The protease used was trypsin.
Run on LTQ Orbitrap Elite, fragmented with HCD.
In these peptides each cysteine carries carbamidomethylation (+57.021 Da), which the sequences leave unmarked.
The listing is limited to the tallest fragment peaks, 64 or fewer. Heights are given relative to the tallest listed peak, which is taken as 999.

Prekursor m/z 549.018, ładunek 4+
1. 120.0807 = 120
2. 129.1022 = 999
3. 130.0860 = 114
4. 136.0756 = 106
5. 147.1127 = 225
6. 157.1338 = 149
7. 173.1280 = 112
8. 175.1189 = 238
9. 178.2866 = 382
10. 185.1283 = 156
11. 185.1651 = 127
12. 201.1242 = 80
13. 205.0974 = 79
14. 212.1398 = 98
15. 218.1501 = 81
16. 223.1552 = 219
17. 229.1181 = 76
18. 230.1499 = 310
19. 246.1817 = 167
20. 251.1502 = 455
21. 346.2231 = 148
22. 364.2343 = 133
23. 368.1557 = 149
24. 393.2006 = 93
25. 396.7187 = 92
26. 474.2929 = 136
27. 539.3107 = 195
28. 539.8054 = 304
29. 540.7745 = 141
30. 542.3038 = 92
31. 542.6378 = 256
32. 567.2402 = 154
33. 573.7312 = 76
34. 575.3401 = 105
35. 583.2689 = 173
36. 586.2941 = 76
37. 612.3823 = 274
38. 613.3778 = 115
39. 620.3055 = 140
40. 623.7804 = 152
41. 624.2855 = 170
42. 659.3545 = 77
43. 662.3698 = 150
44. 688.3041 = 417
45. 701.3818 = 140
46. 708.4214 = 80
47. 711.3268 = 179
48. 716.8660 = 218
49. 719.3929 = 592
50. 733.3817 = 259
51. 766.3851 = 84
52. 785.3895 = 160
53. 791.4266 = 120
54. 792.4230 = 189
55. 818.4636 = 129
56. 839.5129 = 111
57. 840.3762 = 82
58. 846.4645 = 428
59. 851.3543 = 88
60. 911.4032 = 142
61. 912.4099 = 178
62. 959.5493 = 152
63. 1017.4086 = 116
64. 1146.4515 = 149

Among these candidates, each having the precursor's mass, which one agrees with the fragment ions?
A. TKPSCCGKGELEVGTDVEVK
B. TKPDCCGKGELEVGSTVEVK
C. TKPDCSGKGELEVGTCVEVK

It's B: TKPDCCGKGELEVGSTVEVK. b and y ions matched to peaks: 5 for A, 11 for B and 4 for C.

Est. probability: 99%
Peak assignments: {"129.1022": "y1-H2O", "719.3929": "y7", "688.3041": "b12++", "230.1499": "b2", "147.1127": "y1", "624.2855": "b11++ iso1", "246.1817": "y2", "567.2402": "b10++", "623.7804": "b11++", "662.3698": "y6", "701.3818": "y7-H2O", "474.2929": "y4", "818.4636": "y8", "130.0860": "y1-NH3", "575.3401": "y5", "212.1398": "b2-H2O"}